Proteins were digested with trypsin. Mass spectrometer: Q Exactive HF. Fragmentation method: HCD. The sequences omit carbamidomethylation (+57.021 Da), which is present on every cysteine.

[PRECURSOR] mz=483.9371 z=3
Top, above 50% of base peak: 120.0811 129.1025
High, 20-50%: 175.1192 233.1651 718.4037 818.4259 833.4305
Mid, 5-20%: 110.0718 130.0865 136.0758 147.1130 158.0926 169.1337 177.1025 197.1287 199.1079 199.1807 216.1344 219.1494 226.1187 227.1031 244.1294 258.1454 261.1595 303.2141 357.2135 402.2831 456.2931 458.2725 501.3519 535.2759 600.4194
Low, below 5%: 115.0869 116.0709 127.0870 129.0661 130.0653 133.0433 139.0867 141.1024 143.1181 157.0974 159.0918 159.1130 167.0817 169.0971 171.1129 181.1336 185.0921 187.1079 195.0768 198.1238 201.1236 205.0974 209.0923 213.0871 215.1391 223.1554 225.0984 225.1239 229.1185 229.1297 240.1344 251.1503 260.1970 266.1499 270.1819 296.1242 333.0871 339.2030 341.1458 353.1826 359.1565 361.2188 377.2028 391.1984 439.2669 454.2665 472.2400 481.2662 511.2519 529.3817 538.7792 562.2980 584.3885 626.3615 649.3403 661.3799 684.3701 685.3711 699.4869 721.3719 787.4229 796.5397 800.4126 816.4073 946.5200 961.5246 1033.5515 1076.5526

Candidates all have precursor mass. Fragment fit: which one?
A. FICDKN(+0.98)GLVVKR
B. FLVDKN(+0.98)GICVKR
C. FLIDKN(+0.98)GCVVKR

Candidate C.

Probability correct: 99%
Annotated peaks:
ion	m/z
y1	175.1192
y2	303.2141
y3	402.2831
y4	501.3519
y5	661.3799
y6	718.4037
y7	833.4305
y8	961.5246
y8^2+	481.2662
y9	1076.5526
y9^2+	538.7792
b2	261.1595
y1-17	158.0926
y7-17	816.4073
a2	233.1651
internal N(+0.98)GC	333.0871
internal IDK	357.2135
internal DKN(+0.98)	359.1565
internal IDKN(+0.98)	472.2400
imm(F)	120.0811
imm(C(cam))	133.0433